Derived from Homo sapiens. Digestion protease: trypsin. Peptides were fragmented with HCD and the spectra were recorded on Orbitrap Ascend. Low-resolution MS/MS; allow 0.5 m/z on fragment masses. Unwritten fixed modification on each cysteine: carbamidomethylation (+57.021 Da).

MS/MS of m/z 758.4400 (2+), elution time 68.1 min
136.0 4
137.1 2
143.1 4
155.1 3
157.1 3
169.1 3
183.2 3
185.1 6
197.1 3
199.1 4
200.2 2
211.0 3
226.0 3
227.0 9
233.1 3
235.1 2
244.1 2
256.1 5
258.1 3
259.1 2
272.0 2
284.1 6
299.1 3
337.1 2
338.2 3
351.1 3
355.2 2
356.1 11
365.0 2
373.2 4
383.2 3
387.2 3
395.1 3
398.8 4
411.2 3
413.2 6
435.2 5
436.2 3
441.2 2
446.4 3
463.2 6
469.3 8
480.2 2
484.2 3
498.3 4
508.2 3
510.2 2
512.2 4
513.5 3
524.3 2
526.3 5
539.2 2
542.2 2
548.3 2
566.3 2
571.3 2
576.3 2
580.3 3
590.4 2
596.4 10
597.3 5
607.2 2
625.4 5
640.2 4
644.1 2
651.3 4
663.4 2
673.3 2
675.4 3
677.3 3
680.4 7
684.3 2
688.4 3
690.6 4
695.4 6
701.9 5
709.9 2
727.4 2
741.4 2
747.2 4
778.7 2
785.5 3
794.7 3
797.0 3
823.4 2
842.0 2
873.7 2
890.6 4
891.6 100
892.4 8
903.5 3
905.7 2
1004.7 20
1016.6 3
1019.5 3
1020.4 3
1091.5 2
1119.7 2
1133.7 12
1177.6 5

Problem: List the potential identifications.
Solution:
1) VGPEELPVVGQLLR[Label:13C(6)15N(4)] [99%]

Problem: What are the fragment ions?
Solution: 185.1 (y1 +R[Label:13C(6)15N(4)]); 411.2 (y3 +LL); 596.4 (y5 +GQ); 695.4 (y6 +V); 891.6 (y8 +PV); 1004.7 (y9 +L); 1133.7 (y10 +E); 157.1 (b2 +VG); 383.2 (b4 +PE); 512.2 (b5 +E); 625.4 (b6 +L); 607.2 (b6-H2O); 355.2 (a4); 892.4 (y8 iso1)

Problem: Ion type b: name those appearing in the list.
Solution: b2, b4, b5 and b6.

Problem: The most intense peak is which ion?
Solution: m/z 891.6 is assigned as y8, that is, the last 8 residues (PVVGQLLR), charge 1+.

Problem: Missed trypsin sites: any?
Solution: The peptide contains none.

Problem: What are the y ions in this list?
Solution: y1, y3, y5, y6, y8, y9 and y10.